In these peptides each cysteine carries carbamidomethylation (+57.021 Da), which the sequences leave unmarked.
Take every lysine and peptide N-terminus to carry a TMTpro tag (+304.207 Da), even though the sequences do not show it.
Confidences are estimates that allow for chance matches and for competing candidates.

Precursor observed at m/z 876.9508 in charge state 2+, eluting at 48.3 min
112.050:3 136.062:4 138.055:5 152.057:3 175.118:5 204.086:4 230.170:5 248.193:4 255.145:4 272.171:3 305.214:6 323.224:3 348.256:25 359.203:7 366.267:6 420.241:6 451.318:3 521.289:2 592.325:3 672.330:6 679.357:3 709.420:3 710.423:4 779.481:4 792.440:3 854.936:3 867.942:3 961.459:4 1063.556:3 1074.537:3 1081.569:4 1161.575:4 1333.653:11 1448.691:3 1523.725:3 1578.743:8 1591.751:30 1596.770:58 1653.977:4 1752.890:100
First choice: DTASLSTTPSESPR
Match confidence: 99%
Theoretical neutral mass: 1751.8862 Da; Precursor mass error: +0.5 ppm; Protein: Gephyrin (Gphn, Q03555); Observed mass: 1751.887 Da; Residues the ladder does not order: S6-T8, P9-E11
What each peak is: 175.118 = y(1), 255.145 = y(2)-NH3, 272.171 = y(2), 305.214 = whole tag, 359.203 = y(3), 420.241 = b(1), 521.289 = b(2), 592.325 = b(3), 672.330 = y(6), 679.357 = b(4), 792.440 = b(5), 867.942 = precursor-H2O^2+, 961.459 = y(9), 1063.556 = b(8)-H2O, 1074.537 = y(10), 1081.569 = b(8), 1161.575 = y(11), 1333.653 = y(13), 1752.890 = precursor

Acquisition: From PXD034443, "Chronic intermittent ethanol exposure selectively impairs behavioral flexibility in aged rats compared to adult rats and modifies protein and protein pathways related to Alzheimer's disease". Taxon: Rattus norvegicus. The sample: material: hippocampus; time: aged (70 weeks old at start); extract: phosphopeptide enrichment; tmt mix: ethanol gavage and water gavage rats; fraction: 5. The sample was digested using trypsin. What were the spectra measured on? Q Exactive HF.